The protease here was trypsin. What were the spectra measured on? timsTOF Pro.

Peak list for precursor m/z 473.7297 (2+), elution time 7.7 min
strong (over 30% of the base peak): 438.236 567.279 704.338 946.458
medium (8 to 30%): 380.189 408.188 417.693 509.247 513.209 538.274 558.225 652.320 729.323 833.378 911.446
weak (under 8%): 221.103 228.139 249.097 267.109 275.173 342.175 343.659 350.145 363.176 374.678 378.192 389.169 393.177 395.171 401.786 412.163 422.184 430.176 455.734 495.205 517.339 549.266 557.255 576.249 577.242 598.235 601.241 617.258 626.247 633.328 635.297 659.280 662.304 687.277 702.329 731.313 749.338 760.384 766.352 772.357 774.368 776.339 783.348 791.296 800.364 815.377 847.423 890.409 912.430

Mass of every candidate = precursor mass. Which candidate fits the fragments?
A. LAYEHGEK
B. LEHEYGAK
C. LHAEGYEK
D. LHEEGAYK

B, i.e. LEHEYGAK.

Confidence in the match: probable, 90%
Peak labels:
249.097 internal EH-H2O
267.109 internal EH
275.173 y3
380.189 b3
408.188 y7-H2O++
412.163 internal HEY-H2O
430.176 internal HEY
438.236 y4
549.266 y5-H2O
567.279 y5
704.338 y6
729.323 b6
800.364 b7
815.377 y7-H2O
833.378 y7